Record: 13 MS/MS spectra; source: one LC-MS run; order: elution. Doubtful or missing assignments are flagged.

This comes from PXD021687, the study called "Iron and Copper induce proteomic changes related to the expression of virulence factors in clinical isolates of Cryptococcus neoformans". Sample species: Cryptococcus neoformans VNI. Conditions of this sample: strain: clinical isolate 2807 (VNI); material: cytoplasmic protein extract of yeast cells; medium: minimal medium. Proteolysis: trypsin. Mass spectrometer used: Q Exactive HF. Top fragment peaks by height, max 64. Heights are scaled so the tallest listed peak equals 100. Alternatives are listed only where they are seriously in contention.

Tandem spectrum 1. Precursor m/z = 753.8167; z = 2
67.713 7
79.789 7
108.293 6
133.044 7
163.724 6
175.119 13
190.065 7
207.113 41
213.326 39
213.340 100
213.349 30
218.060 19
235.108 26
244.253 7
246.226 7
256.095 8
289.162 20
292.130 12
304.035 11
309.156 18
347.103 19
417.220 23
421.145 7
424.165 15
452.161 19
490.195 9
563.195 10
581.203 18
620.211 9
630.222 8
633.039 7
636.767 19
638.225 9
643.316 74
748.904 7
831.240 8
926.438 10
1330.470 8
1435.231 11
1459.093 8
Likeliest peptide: SFGC(cam)EGPEPEQNR (99%)
Formula: C61H91N19O24S; Theoretical neutral mass: 1505.6205 Da; Mass error: -1.1 ppm
Ions assigned: 643.316 -> y5 | 207.113 -> a2 | 235.108 -> b2 | 417.220 -> y3 | 289.162 -> y2 | 636.767 -> y11^2 | 452.161 -> b4 | 218.060 -> internal GC(cam) | 347.103 -> internal GC(cam)E | 581.203 -> b5 | 424.165 -> a4 | 175.119 -> y1 | 292.130 -> b3 | 926.438 -> y8 | 563.195 -> b5-H2O | 620.211 -> b6-H2O | 638.225 -> b6 | 133.044 -> imm C(cam) | 190.065 -> internal GC(cam)-CO

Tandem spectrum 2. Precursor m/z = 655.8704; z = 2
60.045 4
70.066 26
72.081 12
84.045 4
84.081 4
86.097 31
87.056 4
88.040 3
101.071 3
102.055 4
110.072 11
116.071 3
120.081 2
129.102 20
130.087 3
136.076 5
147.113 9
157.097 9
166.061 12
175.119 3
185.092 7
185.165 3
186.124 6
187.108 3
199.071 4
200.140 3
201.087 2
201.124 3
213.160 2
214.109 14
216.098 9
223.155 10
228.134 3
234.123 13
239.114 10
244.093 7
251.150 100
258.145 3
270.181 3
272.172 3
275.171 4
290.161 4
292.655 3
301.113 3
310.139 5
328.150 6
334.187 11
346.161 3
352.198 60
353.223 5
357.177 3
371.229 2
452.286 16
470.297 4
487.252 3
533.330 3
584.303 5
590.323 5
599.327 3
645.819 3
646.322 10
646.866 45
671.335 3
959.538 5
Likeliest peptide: LHTPLTDITTAK (90%)
Formula: C58H99N15O19; Theoretical neutral mass: 1309.7242 Da; Mass error: +1.6 ppm
Ions assigned: 251.150 -> b2 | 352.198 -> b3 | 646.866 -> p-H2O^2 | 86.097 -> imm L/I | 70.066 -> imm P | 129.102 -> y1-H2O | 110.072 -> imm H | 334.187 -> b3-H2O | 239.114 -> internal HT | 223.155 -> a2 | 147.113 -> y1 | 959.538 -> y9 | 590.323 -> y11-H2O^2 | 84.081 -> imm K-NH3 | 201.124 -> y2-NH3 | 88.040 -> imm D | 599.327 -> y11^2 | 533.330 -> y5 | 130.087 -> y1-NH3 | 200.140 -> y2-H2O

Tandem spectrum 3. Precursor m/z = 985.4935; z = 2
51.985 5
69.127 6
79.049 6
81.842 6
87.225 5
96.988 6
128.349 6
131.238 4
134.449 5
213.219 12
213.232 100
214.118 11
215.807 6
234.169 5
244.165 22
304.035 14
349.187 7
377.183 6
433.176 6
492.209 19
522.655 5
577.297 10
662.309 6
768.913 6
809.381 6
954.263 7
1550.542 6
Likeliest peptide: AAAYDIGFTPSASASSTKPK (90%)
Formula: C87H136N22O30; Theoretical neutral mass: 1968.9793 Da; Mass error: -3.5 ppm
Ions assigned: 244.165 -> y2 | 492.209 -> b5 | 214.118 -> b3 | 349.187 -> a4 | 662.309 -> b7 | 377.183 -> b4 | 809.381 -> b8

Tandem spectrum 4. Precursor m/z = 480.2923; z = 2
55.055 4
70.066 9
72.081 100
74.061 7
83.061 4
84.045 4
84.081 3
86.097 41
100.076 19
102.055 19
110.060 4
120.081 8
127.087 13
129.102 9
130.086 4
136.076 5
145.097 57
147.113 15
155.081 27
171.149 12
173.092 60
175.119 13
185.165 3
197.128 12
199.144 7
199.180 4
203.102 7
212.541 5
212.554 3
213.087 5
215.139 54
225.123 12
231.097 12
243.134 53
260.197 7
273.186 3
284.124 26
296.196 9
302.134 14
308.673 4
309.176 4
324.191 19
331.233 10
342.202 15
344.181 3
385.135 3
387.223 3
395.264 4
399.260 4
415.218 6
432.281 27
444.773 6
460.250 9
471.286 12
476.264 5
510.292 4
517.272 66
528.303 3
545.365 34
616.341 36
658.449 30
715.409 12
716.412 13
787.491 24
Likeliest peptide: ATEIITALK (99%)
Formula: C43H78N10O14; Theoretical neutral mass: 958.5699 Da; Mass error: +0.2 ppm
Ions assigned: 173.092 -> b2 | 145.097 -> a2 | 86.097 -> imm L/I | 545.365 -> y5 | 658.449 -> y6 | 432.281 -> y4 | 155.081 -> b2-H2O | 284.124 -> b3-H2O | 787.491 -> y7 | 102.055 -> imm E | 147.113 -> y1 | 302.134 -> b3 | 471.286 -> p-H2O^2 | 331.233 -> y3 | 129.102 -> y1-H2O | 74.061 -> imm T | 260.197 -> y2 | 415.218 -> b4 | 444.773 -> y8^2 | 130.086 -> y1-NH3 | 510.292 -> b5-H2O | 84.045 -> imm E-H2O | 399.260 -> internal IITA | 84.081 -> imm K-NH3 | 387.223 -> a4 | 528.303 -> b5 | 273.186 -> y5^2 | 344.181 -> internal TEI

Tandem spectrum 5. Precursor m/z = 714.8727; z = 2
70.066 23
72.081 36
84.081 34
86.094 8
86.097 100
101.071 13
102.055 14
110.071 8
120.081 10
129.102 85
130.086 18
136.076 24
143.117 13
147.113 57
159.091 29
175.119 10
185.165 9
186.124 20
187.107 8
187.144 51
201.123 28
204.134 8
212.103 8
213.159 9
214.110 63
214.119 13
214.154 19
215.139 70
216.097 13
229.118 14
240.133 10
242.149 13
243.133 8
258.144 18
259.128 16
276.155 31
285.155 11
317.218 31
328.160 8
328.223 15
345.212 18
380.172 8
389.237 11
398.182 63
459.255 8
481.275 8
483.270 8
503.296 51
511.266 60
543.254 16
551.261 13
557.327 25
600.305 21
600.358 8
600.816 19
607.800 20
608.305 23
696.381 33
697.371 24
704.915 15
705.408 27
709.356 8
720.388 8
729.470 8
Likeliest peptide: TLLEDHYPALEK (99%)
Formula: C65H101N15O21; Theoretical neutral mass: 1427.7296 Da; Mass error: +0.8 ppm
Ions assigned: 86.097 -> imm L/I | 129.102 -> y1-H2O | 215.139 -> b2 | 398.182 -> internal HYP | 147.113 -> y1 | 187.144 -> a2 | 84.081 -> imm K-NH3 | 276.155 -> y2 | 557.327 -> y5 | 136.076 -> imm Y | 608.305 -> y10^2+i | 70.066 -> imm P | 607.800 -> y10^2 | 258.144 -> y2-H2O | 130.086 -> y1-NH3 | 259.128 -> y2-NH3 | 328.223 -> b3 | 102.055 -> imm E | 551.261 -> y9^2 | 389.237 -> y3 | 720.388 -> y6 | 110.071 -> imm H | 709.356 -> b6

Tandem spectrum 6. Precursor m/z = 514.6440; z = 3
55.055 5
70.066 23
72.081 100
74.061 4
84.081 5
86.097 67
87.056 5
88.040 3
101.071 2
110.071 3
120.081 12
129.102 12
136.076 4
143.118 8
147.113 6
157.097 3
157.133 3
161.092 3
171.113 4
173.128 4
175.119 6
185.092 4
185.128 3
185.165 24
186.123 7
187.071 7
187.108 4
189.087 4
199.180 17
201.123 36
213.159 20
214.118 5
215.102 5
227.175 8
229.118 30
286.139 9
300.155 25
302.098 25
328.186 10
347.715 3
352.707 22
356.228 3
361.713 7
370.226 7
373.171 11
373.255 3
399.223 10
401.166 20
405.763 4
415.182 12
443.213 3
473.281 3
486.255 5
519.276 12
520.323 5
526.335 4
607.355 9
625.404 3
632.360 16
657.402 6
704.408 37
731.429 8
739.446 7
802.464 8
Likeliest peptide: VGKQIVNVPSFVVR (99%)
Formula: C71H120N20O18; Theoretical neutral mass: 1540.9089 Da; Mass error: +0.8 ppm
Ions assigned: 72.081 -> imm V | 86.097 -> imm L/I | 704.408 -> y6 | 185.165 -> internal IV-CO | 70.066 -> imm P | 352.707 -> y6^2 | 213.159 -> internal IV | 120.081 -> imm F | 129.102 -> a2 | 607.355 -> y5 | 186.123 -> internal GK | 370.226 -> b7^2 | 739.446 -> b7 | 361.713 -> b7-NH3^2 | 175.119 -> y1 | 214.118 -> internal VN | 520.323 -> y4 | 84.081 -> imm K-NH3 | 87.056 -> imm N | 526.335 -> b5 | 185.092 -> internal PS | 157.097 -> b2 | 625.404 -> b6 | 373.255 -> y3 | 356.228 -> y3-NH3 | 101.071 -> imm Q

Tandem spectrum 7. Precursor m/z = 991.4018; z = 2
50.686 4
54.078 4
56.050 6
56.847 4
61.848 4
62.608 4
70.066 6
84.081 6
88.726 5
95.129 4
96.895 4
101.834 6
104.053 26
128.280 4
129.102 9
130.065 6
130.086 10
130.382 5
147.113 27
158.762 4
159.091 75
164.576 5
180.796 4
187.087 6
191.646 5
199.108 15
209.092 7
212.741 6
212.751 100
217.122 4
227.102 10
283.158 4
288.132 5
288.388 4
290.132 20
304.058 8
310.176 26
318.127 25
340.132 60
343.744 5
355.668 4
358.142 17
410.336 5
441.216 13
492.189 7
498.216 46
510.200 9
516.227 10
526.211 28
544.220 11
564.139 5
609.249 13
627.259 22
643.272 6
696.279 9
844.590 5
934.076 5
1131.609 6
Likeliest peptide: EPMWTSNYDTNSDMYK (90%)
Formula: C85H120N20O31S2; Theoretical neutral mass: 1980.7870 Da; Mass error: +1.0 ppm
Ions assigned: 159.091 -> imm W | 340.132 -> b3-H2O | 526.211 -> b4-H2O | 147.113 -> y1 | 104.053 -> imm M | 310.176 -> y2 | 318.127 -> internal MW | 627.259 -> b5-H2O | 290.132 -> internal MW-CO | 358.142 -> b3 | 199.108 -> a2 | 441.216 -> y3 | 544.220 -> b4 | 130.086 -> y1-NH3 | 516.227 -> a4 | 227.102 -> b2 | 129.102 -> y1-H2O | 209.092 -> b2-H2O | 70.066 -> imm P | 84.081 -> imm K-NH3 | 643.272 -> y5 | 288.132 -> internal WT

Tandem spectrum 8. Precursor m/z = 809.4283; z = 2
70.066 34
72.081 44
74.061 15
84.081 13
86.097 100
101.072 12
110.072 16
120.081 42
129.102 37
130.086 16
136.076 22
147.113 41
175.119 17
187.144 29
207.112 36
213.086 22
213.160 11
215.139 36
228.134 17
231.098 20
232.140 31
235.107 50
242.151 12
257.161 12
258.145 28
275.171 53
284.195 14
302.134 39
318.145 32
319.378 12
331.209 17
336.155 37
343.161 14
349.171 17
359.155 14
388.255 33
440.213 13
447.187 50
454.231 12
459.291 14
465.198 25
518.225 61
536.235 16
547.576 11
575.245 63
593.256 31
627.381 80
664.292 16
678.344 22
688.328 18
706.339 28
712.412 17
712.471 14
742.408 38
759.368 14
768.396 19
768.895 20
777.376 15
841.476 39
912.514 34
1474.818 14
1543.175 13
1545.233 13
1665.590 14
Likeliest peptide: SFTEAGIAVDPAAIQK (99%)
Formula: C72H116N18O24; Theoretical neutral mass: 1616.8410 Da; Mass error: +0.7 ppm
Ions assigned: 86.097 -> imm L/I | 627.381 -> y6 | 575.245 -> b6-H2O | 518.225 -> b5-H2O | 275.171 -> y2 | 235.107 -> b2 | 447.187 -> b4-H2O | 72.081 -> imm V | 120.081 -> imm F | 147.113 -> y1 | 302.134 -> internal TEA | 841.476 -> y8 | 742.408 -> y7 | 129.102 -> y1-H2O | 336.155 -> b3 | 207.112 -> a2 | 912.514 -> y9 | 70.066 -> imm P | 388.255 -> y3 | 318.145 -> b3-H2O | 593.256 -> b6 | 258.145 -> y2-NH3 | 706.339 -> b7 | 465.198 -> b4 | 213.086 -> internal DP | 678.344 -> a7 | 231.098 -> internal TE | 688.328 -> b7-H2O | 536.235 -> b5 | 130.086 -> y1-NH3 | 74.061 -> imm T | 777.376 -> b8 | 459.291 -> y4 | 284.195 -> internal IAV | 759.368 -> b8-H2O | 359.155 -> internal TEAG | 84.081 -> imm K-NH3 | 101.072 -> imm Q | 257.161 -> y2-H2O | 242.151 -> internal IQ

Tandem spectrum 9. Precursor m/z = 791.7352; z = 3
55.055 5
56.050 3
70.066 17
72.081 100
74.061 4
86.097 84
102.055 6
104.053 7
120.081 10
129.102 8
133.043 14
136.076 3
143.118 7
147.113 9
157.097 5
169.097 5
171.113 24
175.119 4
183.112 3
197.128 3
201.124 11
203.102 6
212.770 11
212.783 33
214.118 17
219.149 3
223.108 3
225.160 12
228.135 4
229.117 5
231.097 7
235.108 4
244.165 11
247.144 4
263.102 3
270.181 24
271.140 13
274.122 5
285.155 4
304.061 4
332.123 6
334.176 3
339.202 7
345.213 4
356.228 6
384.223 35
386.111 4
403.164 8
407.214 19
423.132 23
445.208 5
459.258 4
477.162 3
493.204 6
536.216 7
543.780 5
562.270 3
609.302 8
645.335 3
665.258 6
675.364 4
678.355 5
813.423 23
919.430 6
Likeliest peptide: LGVNPEEHPIMITEPAWNTPK (99%)
Formula: C107H165N27O32S; Theoretical neutral mass: 2372.1835 Da; Mass error: +0.1 ppm
Ions assigned: 72.081 -> imm V | 86.097 -> imm L/I | 384.223 -> b4 | 270.181 -> b3 | 171.113 -> b2 | 813.423 -> y7 | 407.214 -> y7^2 | 214.118 -> internal VN | 70.066 -> imm P | 271.140 -> internal GVN | 244.165 -> y2 | 147.113 -> y1 | 609.302 -> b11^2 | 129.102 -> y1-H2O | 231.097 -> internal TE | 104.053 -> imm M | 143.118 -> a2 | 356.228 -> a4 | 102.055 -> imm E | 493.204 -> internal PEEH | 203.102 -> internal TE-CO | 543.780 -> b10^2 | 157.097 -> internal GV | 169.097 -> internal PA | 345.213 -> y3 | 74.061 -> y1^2 | 459.258 -> y4 | 645.335 -> y5

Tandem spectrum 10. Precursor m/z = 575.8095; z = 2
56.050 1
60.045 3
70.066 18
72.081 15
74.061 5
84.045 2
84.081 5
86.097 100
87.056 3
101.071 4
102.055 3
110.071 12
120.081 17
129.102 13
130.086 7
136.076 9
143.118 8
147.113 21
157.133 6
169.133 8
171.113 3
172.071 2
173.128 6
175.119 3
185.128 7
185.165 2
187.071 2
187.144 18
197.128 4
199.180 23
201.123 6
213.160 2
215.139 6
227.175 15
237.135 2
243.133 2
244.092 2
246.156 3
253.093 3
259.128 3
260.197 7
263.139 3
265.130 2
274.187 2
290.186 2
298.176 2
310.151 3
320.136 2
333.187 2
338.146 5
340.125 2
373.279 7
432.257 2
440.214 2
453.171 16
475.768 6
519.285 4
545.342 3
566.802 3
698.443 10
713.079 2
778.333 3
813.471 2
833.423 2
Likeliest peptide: (ac)-ASHDPLDLLK (99%)
Formula: C51H83N13O17; Theoretical neutral mass: 1149.6030 Da; Mass error: +1.3 ppm
Ions assigned: 86.097 -> imm L/I | 199.180 -> internal LL-CO | 147.113 -> y1 | 70.066 -> imm P | 453.171 -> b4 | 227.175 -> internal LL | 129.102 -> y1-H2O | 110.071 -> imm H | 698.443 -> y6 | 130.086 -> y1-NH3 | 373.279 -> y3 | 260.197 -> y2 | 475.768 -> y8^2 | 338.146 -> b3 | 84.081 -> imm K-NH3 | 519.285 -> y9^2 | 60.045 -> imm S | 778.333 -> b7 | 566.802 -> p-H2O^2 | 310.151 -> a3 | 253.093 -> internal HD | 340.125 -> internal SHD | 813.471 -> y7 | 320.136 -> b3-H2O

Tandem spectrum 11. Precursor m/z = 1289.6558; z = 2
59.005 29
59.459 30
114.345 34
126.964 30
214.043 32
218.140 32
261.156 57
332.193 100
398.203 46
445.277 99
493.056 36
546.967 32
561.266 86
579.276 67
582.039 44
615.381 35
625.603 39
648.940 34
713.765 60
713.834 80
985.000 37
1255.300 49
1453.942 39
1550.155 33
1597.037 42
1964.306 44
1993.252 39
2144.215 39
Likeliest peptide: YTSVGAPSPQLLYGDDGLEAVLANK (60%)
Ions assigned: 332.193 -> y3 | 445.277 -> y4 | 561.266 -> b6-H2O | 579.276 -> b6 | 261.156 -> y2 | 615.381 -> y6

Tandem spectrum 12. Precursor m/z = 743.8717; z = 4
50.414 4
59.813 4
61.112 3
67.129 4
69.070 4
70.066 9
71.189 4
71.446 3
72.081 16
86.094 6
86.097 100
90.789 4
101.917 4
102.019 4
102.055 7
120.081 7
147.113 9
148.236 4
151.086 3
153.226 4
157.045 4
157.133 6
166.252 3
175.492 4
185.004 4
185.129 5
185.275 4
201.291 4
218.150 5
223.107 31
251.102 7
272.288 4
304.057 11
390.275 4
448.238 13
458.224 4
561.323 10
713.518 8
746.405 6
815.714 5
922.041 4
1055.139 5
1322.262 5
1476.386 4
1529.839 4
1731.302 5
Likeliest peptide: SYGWNVLHIEKGDDDLAAIENAITEAK (60%)
Ions assigned: 86.097 -> imm L/I | 223.107 -> a2 | 72.081 -> imm V | 448.238 -> y4 | 561.323 -> y5 | 147.113 -> y1 | 102.055 -> imm E | 251.102 -> b2 | 157.133 -> internal LA-CO | 746.405 -> y7 | 185.129 -> internal LA | 218.150 -> y2

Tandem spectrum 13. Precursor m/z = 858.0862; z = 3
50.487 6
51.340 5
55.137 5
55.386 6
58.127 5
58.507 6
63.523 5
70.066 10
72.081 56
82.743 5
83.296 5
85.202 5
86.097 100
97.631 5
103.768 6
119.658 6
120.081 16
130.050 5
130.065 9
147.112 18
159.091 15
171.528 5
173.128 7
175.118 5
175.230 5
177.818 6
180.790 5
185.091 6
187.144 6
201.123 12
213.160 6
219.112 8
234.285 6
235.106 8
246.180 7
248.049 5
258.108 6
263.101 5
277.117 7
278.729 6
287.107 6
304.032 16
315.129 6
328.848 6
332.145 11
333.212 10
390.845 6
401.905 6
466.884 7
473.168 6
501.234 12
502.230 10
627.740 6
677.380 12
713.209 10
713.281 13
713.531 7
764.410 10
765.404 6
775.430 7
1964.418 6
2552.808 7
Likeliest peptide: DFGEQSGTSLTWTVDIASGTSVSVK (90%)
Formula: C111H174N28O42; Theoretical neutral mass: 2571.2340 Da; Mass error: +1.1 ppm
Ions assigned: 86.097 -> imm L/I | 72.081 -> imm V | 147.112 -> y1 | 120.081 -> imm F | 159.091 -> imm W | 677.380 -> y7 | 201.123 -> internal SL | 333.212 -> y3 | 764.410 -> y8 | 502.230 -> internal WTVD | 235.106 -> a2 | 246.180 -> y2 | 173.128 -> internal SL-CO | 315.129 -> internal GEQ | 258.108 -> internal EQ | 263.101 -> b2